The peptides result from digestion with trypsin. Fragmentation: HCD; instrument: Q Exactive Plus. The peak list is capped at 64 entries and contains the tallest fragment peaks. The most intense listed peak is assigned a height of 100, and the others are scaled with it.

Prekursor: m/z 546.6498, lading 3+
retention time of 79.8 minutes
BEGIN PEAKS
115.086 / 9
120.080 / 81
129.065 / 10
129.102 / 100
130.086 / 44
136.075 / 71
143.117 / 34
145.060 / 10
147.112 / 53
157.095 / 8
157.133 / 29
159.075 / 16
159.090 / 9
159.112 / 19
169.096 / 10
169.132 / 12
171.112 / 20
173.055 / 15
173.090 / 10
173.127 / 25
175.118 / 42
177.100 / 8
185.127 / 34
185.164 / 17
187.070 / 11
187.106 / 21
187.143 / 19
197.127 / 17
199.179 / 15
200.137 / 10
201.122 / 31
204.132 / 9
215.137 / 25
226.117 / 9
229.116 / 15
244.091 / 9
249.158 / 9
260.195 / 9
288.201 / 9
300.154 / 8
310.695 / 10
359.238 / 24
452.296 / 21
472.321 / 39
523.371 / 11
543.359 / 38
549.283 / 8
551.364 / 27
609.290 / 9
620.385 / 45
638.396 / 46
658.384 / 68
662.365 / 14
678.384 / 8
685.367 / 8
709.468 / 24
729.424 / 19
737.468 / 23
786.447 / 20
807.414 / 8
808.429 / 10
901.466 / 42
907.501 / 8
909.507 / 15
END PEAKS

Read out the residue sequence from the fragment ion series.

Precursor m/z 546.6498, charge 3+, neutral mass 1636.928 Da.

Series: y; read from: C-terminus; start: water plus a proton (19.018):
y1 175.118: +156.100 = R
y2 288.201: +113.083 = L/I
y3 359.238: +71.037 = A
y4 472.321: +113.083 = L/I
y5 543.359: +71.038 = A
y6 658.384: +115.025 = D
y7 729.424: +71.040 = A
y8 786.447: +57.023 = G
y9 901.466: +115.019 = D
MH+ minus the last y ion: 736.47 = a gap (residues unknown)

For the b series, read from the N-terminus and start from a proton (1.007):
b? 452.296: +451.289 = a gap (residues unknown)
b? 551.364: +99.068 = V
b? 638.396: +87.032 = S
b? 737.468: +99.072 = V
b? 909.507: +172.039 = tentatively D + G, order unknown

So far the sequence reads <gap 451.289>VSVDGADALALR, with masses in place of the unread parts. Leu and Ile weigh the same, so both are written L.

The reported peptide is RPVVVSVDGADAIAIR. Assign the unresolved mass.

Gap 451.289 -> RPVV (451.291)
Calculated mass 1636.926 Da; observed 1636.928 Da.

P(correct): 99%
Explained peaks:
| m/z | ion |
|---|---|
| 175.118 | y1 |
| 244.091 | int DGA |
| 288.201 | y2 |
| 300.154 | int DAI |
| 310.695 | b6-H2O++ |
| 359.238 | y3 |
| 452.296 | b4 |
| 472.321 | y4 |
| 523.371 | a5 |
| 543.359 | y5 |
| 551.364 | b5 |
| 620.385 | b6-H2O |
| 638.396 | b6 |
| 658.384 | y6 |
| 709.468 | a7 |
| 729.424 | y7 |
| 737.468 | b7 |
| 786.447 | y8 |
| 901.466 | y9 |
| 909.507 | b9 |